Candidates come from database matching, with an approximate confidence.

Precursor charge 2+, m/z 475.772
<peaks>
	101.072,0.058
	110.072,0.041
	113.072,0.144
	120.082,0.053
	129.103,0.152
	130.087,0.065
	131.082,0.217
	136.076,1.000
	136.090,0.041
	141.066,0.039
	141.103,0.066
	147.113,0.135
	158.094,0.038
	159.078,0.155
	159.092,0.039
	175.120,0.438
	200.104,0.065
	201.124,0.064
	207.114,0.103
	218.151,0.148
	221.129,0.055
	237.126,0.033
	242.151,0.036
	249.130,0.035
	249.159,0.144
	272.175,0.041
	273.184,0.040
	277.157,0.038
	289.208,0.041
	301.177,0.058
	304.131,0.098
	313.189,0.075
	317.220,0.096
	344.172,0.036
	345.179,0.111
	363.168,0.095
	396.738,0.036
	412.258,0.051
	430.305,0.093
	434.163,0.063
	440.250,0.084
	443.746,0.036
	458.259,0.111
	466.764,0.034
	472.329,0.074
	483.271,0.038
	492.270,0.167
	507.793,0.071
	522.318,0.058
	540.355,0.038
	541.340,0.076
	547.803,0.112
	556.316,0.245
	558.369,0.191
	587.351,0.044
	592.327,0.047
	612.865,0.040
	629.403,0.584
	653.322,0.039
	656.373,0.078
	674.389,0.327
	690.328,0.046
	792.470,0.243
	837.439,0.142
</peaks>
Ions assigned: 175.120 is y(1) +R, 472.329 is y(4) +VVV, 587.351 is y(5) +D, 674.389 is y(6) +S, 277.157 is b(2) +LY, 158.094 is y(1)-17, 656.373 is y(6)-18, 249.159 is a(2), 466.764 is p-18^2+, 136.076 is immonium Y
Proposed sequence: LYSDVVVR - high, 99%
Share of listed intensity explained: 31%
Cleavages seen: 4 of 7
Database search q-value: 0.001
Neutral mass: 949.529 Da
Residues whose order the peaks leave open: L1-Y2

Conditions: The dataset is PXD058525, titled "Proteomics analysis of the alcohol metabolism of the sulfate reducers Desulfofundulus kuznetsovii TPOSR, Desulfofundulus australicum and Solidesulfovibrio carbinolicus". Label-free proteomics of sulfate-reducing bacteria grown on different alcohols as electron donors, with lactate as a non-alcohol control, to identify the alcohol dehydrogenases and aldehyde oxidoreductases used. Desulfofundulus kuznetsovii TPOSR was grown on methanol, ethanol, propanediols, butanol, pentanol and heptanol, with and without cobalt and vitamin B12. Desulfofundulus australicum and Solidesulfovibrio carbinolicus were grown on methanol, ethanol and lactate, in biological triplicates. Sample details: material: cells; genotype: wild type; treatment: electron donor: ethanol; dose: 20 mM; medium: sulfate basal medium with cobalt and vitamin B12; time: mid-exponential phase. Protease for the digest: trypsin. Spectra were recorded on Orbitrap Exploris 480 using HCD fragmentation.